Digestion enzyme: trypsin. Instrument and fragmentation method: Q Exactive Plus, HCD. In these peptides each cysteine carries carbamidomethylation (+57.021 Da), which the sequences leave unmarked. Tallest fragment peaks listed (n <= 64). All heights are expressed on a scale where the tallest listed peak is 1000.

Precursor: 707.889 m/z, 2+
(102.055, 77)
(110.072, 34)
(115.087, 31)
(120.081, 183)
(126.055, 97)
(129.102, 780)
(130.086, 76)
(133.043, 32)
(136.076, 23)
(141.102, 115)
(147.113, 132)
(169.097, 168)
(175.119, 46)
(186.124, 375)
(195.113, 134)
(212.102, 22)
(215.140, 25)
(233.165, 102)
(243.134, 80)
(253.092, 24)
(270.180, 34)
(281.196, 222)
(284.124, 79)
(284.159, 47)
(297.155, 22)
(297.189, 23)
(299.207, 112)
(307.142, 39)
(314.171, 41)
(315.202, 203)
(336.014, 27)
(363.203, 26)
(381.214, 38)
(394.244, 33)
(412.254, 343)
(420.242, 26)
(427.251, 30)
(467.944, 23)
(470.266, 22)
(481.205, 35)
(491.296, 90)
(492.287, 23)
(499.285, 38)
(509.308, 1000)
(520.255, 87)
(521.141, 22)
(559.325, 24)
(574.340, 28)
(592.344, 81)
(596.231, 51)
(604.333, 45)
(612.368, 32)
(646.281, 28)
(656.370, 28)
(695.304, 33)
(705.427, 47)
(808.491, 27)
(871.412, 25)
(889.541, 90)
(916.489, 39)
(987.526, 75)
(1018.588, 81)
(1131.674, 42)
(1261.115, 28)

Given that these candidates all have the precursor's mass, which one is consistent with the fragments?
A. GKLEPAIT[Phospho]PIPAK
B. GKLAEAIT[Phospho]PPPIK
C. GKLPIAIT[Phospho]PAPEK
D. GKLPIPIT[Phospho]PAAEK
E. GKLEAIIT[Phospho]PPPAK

(E)

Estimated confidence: near certain, 99%
Peak annotations: y5 = 509.308, y1-H2O = 129.102, b2 = 186.124, y4 = 412.254, b3-H2O = 281.196, y3 = 315.202, b2-NH3 = 169.097, int. PP = 195.113, y1 = 147.113, b3 = 299.207, y9-H3PO4 = 889.541, y10-H3PO4 = 1018.588, y6-H3PO4 = 592.344, int. LE = 243.134, imm(E) = 102.055, y1-NH3 = 130.086, y9 = 987.526, y7-H3PO4 = 705.427, y11-H3PO4 = 1131.674, int. LEA = 314.171, y8 = 916.489, b5 = 499.285, y4-H2O = 394.244, b6 = 612.368, int. LEAI = 427.251, b8-H3PO4 = 808.491, int. PPPA = 363.203, int. LE-CO = 215.140, y3-H2O = 297.189, y5-NH3 = 492.287